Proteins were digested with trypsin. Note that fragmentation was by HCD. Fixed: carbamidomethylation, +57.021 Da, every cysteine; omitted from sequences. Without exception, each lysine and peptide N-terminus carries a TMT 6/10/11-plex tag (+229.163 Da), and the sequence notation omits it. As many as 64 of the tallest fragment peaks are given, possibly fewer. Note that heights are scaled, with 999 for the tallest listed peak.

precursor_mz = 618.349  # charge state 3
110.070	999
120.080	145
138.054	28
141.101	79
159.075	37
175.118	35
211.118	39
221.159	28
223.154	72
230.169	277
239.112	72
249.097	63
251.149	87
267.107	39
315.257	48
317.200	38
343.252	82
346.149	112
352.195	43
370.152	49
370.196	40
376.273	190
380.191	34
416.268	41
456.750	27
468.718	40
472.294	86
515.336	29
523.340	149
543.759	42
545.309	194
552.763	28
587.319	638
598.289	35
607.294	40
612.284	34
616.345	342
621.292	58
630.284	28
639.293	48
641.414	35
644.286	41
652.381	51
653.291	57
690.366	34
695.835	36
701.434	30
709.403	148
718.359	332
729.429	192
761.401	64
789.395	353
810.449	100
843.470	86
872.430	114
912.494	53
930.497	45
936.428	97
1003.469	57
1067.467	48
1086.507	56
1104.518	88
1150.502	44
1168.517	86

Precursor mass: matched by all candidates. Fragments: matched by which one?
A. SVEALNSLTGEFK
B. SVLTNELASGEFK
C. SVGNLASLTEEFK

A
Matching b and y ions: 12 for A, 6 for B and 5 for C.

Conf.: 99%
Explained peaks: y1 = 376.273, y2 = 523.340, y3 = 652.381, y4 = 709.403, y5 = 810.449, b1 = 317.200, b2 = 416.268, b3 = 545.309, b4 = 616.345, b5 = 729.429, b6 = 843.470, b7 = 930.497, b7-H2O = 912.494, a5 = 701.434, Imm-F = 120.080, intact tag = 230.169